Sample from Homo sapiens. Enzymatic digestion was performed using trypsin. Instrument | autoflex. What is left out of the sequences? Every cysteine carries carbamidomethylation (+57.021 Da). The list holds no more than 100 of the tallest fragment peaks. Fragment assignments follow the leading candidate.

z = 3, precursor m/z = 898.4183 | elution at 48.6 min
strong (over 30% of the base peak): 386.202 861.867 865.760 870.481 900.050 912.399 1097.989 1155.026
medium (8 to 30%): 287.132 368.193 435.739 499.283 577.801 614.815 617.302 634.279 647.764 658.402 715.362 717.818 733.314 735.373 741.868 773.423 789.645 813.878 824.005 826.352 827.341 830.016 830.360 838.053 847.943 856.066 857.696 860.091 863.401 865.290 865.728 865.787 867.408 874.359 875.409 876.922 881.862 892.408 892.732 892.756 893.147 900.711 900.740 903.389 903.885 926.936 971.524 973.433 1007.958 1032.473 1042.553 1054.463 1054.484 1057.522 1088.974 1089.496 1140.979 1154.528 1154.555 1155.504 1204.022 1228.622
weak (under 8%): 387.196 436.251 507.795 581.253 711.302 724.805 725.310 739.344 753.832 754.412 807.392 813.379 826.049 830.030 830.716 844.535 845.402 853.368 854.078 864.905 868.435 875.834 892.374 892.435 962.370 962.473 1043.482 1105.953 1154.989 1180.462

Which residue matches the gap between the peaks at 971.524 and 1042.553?
Difference 71.029, in line with alanine (A) (residue mass 71.037).

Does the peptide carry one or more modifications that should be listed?
Yes. Present: phosphorylation on S12.

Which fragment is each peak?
{"773.423": "y6", "870.481": "y7 +P", "435.739": "y7^2+", "971.524": "y8 +T", "1042.553": "y9 +A", "1228.622": "y11 +GE", "614.815": "y11^2+", "735.373": "y14^2+ +PGS", "1054.484": "y19^2+", "1097.989": "y20^2+ +S", "1154.528": "y21^2+ +I", "287.132": "b4", "386.202": "b5 +V", "499.283": "b6 +I", "715.362": "b8 +SE", "1057.522": "b11 +EGR", "733.314": "b15^2+", "826.352": "b17^2+ +GE", "861.867": "b18^2+ +A", "912.399": "b19^2+ +T", "577.801": "y10-NH3^2+", "847.943": "y16-H3PO4^2+", "1088.974": "y20-H2O^2+", "1089.496": "y20-NH3^2+", "368.193": "b5-H2O", "724.805": "b15-NH3^2+", "853.368": "b18-NH3^2+", "863.401": "b19-H3PO4^2+", "903.389": "b19-H2O^2+", "903.885": "b19-NH3^2+", "1154.555": "b24-H3PO4^2+", "865.760": "precursor-H3PO4^3+", "892.408": "precursor-H2O^3+", "892.756": "precursor-NH3^3+", "725.310": "b15-NH3^2+ isotope", "1155.026": "y21^2+ isotope"}

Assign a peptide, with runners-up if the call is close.
AGSAVISEEGRS[+79.9663]PGSGEATPEAWVIR
Assignment confidence: 95%
Competing matches: AGSAVISEEGRSPGS[+79.9663]GEATPEAWVIR [5%]

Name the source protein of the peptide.
Diacylglycerol kinase theta (DGKQ, P52824), residues 365 to 390.

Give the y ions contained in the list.
y6, y7, y8, y9, y11, y14, y19, y20 and y21.